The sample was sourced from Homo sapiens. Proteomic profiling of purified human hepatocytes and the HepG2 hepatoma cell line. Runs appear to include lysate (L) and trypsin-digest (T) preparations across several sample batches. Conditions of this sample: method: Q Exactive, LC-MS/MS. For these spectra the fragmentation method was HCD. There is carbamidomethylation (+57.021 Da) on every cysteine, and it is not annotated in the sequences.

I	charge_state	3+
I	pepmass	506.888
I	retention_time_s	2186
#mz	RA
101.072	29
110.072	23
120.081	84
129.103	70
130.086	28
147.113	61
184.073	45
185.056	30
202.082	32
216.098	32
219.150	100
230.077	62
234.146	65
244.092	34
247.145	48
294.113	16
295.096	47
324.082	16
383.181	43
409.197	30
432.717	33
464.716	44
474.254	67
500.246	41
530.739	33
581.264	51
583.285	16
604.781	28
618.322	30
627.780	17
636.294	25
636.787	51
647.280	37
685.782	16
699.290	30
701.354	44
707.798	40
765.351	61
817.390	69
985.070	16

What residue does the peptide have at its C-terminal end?
Residue: lysine (K).

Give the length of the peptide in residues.
13 amino acid residues.

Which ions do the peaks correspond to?
101.072 = Imm-Q; 110.072 = Imm-H; 129.103 = y1-H2O; 130.086 = y1-NH3; 147.113 = y1; 202.082 = a2; 230.077 = b2; 234.146 = y2; 409.197 = y7²⁺; 464.716 = y8-H2O²⁺; 500.246 = y4; 530.739 = y9²⁺; 581.264 = y10²⁺; 583.285 = y5-CH4SO; 636.294 = y11-H2O²⁺; 647.280 = y5; 817.390 = y7

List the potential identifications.
NDQTNEGIM(ox)HESK (99%)

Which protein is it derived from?
Carbamoyl-phosphate synthase [ammonia], mitochondrial (CPS1, P31327), residues 357 to 369.

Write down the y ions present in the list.
y1, y2, y4, y5, y7, y9 and y10.

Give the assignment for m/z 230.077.
It is b2 at m/z 230.077: the first 2 residues (ND), charge 1+.